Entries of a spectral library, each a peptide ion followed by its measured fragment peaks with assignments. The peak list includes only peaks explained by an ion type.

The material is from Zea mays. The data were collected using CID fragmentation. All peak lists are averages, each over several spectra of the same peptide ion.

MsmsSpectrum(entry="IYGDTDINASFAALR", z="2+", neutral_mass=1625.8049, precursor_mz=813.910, mz_values=[249.155,277.148,359.234,389.120,430.271,449.195,550.242,577.336,647.257,664.366,665.266,675.830,735.403,748.350,750.352,757.357,760.340,778.349,804.892,849.445,892.390,962.525,1077.555,1178.602,1350.655], intensity_values=[26,25,15,10,18,27,16,25,19,61,45,27,55,14,10,53,13,23,30,100,13,38,37,27,54], label=["a2","b2","y3","internal-GDTD","y4","b4","b5","y5","b6-H2O","y6","b6","y13 2+","y7","y14-H2O 2+","a7","y14 2+","b7-H2O","b7","parent-H2O 2+","y8","b8","y9","y10","y11","y13"])
Probability: 99%

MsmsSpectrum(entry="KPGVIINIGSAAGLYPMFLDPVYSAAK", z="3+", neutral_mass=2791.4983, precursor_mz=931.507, mz_values=[376.211,490.294,539.273,561.333,561.829,580.837,589.840,637.371,646.380,669.831,718.901,719.399,722.453,727.910,735.392,751.360,776.432,835.531,850.417,915.489,915.995,972.026,1029.538,1050.622,1110.564,1121.649,1178.677,1241.596,1291.759,1338.659,1454.817,1501.719], intensity_values=[4,3,5,8,8,5,46,6,60,100,7,10,3,65,22,38,8,7,32,8,10,8,4,7,11,6,15,6,15,48,12,6], label=["y4","b10 2+","y5","b12 2+","b12 2+ iso1","b13-H2O 2+","b13 2+","b14-H2O 2+","b14 2+","y12 2+","b15-H2O 2+","b15-NH3 2+","b7","b15 2+","y7","y13 2+","b16 2+","b8","y8","b18 2+","b18 2+ iso1","b19 2+","b20 2+","b11","y10","b12","b13","y11","b14","y12","b15","y13"])
Probability: 98%

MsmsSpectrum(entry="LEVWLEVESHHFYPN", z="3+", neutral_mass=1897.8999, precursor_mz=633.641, mz_values=[215.135,230.110,243.129,342.195,393.171,629.768,677.297,680.328,686.310,753.860,770.836,779.349,814.352,820.368,828.882,835.393,884.896,893.403,901.386,1030.425,1258.535], intensity_values=[20,35,30,17,25,14,13,15,37,26,16,65,9,21,100,31,14,40,22,24,11], label=["a2","y2","b2","b3","y3","y10 2+","y5","b11 2+","y11 2+","b12 2+","y12-NH3 2+","y12 2+","y6","y13-NH3 2+","y13 2+","b13 2+","y14-NH3 2+","y14 2+","y7","y8","y10"])
Probability: 99%

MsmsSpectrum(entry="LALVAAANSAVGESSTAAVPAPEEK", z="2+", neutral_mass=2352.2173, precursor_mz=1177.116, mz_values=[468.312,502.243,539.347,610.383,670.331,724.426,769.396,811.456,840.431,864.486,882.497,981.557,1012.511,1038.584,1099.548,1186.589,1372.640,1683.870], intensity_values=[4,15,6,7,100,2,17,5,5,5,6,10,3,3,2,4,4,3], label=["b5","y4","b6","b7","y6","b8","y7","b9","y8","b10-H2O","b10","b11","y10","b12","y11","y12","y14","b19"])
Probability: 99%